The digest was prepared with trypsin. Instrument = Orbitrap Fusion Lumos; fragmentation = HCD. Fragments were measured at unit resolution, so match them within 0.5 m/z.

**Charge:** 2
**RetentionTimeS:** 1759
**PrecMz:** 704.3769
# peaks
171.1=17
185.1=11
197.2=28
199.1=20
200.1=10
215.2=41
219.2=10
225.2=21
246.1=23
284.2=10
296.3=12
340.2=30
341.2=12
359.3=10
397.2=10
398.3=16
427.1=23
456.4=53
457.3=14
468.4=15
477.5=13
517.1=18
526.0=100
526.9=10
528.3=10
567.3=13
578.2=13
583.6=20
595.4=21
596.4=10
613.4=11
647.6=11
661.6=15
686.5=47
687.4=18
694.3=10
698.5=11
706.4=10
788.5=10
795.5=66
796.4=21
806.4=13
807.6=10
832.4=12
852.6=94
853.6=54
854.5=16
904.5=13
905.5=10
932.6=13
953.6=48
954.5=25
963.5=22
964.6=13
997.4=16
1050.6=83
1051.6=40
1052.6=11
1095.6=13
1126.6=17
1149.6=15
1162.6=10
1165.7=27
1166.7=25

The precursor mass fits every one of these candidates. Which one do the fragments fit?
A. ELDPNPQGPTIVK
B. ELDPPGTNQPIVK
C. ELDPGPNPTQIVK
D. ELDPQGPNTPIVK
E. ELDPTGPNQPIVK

The answer is E.

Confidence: 99%
Peak identities:
a(2) 215.2
b(2)-H2O 225.2
y(2) 246.1
b(3)-H2O 340.2
y(3) 359.3
y(7)++ 398.3
y(4) 456.4
y(4) iso1 457.3
y(9)++ 477.5
y(10)++ 526.0
a(5) 528.3
y(11)++ 583.6
b(6)-H2O 595.4
b(6)-H2O iso1 596.4
b(6) 613.4
y(6) 698.5
y(7) 795.5
y(7) iso1 796.4
b(8)-H2O 806.4
y(8) 852.6
y(8) iso1 853.6
y(9) 953.6
y(9) iso1 954.5
y(10) 1050.6
y(10) iso1 1051.6
b(11) 1162.6
y(11) 1165.7